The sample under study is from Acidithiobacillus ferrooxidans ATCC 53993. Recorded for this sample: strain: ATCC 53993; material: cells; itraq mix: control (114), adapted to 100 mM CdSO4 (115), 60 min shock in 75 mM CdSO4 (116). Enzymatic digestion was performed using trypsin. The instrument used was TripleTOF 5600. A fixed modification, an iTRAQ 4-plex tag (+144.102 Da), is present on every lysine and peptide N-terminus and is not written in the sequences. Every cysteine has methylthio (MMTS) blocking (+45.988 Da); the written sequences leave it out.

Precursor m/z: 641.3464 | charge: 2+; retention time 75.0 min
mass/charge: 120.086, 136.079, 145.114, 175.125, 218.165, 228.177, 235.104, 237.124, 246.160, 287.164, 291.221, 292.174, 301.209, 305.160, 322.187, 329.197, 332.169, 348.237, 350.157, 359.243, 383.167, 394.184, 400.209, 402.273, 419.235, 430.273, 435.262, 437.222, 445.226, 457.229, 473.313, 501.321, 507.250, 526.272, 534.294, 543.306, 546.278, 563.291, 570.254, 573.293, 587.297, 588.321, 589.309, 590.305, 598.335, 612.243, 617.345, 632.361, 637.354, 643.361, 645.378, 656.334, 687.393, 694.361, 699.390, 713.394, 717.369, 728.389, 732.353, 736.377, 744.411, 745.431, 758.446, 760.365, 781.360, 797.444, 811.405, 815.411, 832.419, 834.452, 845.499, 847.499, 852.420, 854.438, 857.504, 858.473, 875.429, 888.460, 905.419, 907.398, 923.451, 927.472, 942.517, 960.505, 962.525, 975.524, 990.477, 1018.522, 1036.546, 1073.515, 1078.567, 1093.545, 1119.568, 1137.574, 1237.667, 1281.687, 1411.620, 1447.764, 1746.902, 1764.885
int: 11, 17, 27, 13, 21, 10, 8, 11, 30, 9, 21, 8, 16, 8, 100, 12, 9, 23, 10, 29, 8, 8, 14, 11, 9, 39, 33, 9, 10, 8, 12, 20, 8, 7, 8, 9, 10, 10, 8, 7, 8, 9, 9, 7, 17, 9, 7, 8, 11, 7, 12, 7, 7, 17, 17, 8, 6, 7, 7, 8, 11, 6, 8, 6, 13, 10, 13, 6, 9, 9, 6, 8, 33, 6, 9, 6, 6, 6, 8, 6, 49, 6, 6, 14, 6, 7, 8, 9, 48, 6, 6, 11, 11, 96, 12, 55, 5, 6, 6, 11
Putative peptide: TLAASGISDFR
Assignment confidence: almost certain
Mods: only the fixed ones; Molecular formula: C53[13C]3H92N15[15N]O18; Monoisotopic mass: 1280.6847 Da; Error: -5.0 ppm; Cleavages seen: 9 of 10; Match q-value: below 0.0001; From protein: Enoyl-[acyl-carrier-protein] reductase [NADH] (DN052_06130, A0A2W1KJR0); Organism: Acidithiobacillus ferrooxidans
Annotated peaks: a1 = 218.165, b1 = 246.160, y2-NH3 = 305.160, y2 = 322.187, b2 = 359.243, b3 = 430.273, y3 = 437.222, b4 = 501.321, b6 = 645.378, y6 = 694.361, b7 = 758.446, b8 = 845.499, y8 = 852.420, y9 = 923.451, b9-H2O = 942.517, b9 = 960.505, y10-H2O = 1018.522, y10 = 1036.546